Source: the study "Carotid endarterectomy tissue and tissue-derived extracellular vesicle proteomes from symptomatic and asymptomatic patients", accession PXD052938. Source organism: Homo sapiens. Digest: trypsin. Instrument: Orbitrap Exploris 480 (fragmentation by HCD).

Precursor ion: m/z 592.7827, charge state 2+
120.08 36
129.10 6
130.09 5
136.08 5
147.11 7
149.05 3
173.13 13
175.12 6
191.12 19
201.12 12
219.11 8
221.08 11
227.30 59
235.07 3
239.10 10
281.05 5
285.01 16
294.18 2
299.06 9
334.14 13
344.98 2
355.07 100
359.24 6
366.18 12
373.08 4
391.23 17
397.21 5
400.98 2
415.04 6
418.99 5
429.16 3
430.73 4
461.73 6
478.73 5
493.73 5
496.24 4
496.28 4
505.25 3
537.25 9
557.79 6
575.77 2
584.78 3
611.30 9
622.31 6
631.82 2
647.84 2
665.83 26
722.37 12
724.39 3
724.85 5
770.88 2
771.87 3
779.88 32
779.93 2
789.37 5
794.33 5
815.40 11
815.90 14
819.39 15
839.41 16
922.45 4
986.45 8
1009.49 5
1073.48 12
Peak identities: 147.11 (y1+) | 294.18 (y2+) | 391.23 (y3+) | 819.39 (y7+) | 478.73 (y8++) | 366.18 (b3+) | 794.33 (b7+) | 129.10 (y1-H2O+) | 130.09 (y1-NH3+) | 201.12 (a2+) | 120.08 (immonium F)
Best hit: DLHPN[Deamidated]TDPFK (confidence 70%); another sequence or form (confidence 30%)